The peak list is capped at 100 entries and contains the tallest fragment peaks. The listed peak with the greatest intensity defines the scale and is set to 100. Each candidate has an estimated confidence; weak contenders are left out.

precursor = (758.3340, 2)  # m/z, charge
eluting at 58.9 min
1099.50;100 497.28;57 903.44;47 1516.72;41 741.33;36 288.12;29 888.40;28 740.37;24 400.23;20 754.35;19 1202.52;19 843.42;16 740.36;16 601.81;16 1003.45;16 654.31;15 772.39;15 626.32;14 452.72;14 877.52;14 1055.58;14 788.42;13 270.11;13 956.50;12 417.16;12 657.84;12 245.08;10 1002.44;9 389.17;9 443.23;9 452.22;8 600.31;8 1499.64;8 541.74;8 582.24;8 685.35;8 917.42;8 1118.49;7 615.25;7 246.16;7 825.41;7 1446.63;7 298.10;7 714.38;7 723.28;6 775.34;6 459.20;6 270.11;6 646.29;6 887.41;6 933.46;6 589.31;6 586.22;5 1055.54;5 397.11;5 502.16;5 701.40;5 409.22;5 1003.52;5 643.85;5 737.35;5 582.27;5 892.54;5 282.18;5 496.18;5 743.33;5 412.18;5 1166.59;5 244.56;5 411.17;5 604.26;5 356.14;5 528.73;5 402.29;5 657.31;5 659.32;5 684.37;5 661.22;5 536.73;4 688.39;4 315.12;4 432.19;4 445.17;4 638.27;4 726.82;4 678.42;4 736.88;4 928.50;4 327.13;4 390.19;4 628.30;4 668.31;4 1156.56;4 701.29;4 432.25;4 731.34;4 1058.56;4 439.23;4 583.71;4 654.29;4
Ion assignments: 246.16 is y2 +AR; 409.22 is y3 +Y; 654.31 is y5 +NM; 741.33 is y6 +S; 888.40 is y7 +F; 1002.44 is y8 +N; 1099.50 is y9 +P; 288.12 is b3 +ATD; 417.16 is b4 +E; 775.34 is b7 +PNF; 541.74 is y9-NH3²⁺; 270.11 is b3-H2O; 389.17 is a4
Possible peptides:
* ATDEPNFSNMYAR, secure, 99%
Modifications: none
Elemental formula: C64H94N18O23S
Explained intensity: 27%
Cleavages seen: 8 of 12
Protein match: Eukaryotic translation initiation factor 4 gamma (tif471, Q10475)
Protein positions: 1058-1070
Observed mass: 1514.653 Da

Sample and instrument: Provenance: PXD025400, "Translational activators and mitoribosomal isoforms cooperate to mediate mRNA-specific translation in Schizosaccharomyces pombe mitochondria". The sample comes from Schizosaccharomyces pombe 927. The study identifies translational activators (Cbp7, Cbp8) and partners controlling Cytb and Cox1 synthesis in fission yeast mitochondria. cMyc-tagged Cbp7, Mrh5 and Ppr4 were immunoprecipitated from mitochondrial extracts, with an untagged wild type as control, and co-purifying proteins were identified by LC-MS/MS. Anti-cMyc immunoprecipitation from mitochondria (Mg2+), short SDS-PAGE migration, Coomassie staining, in-gel trypsin digestion; nanoElute C18 Aurora column 100 min gradient, timsTOF Pro PASEF DDA, m/z 100-1700. Experimental condition: material: mitochondria; extract: anti-cMyc immunoprecipitate. The digestion used trypsin. Instrument used: timsTOF Pro.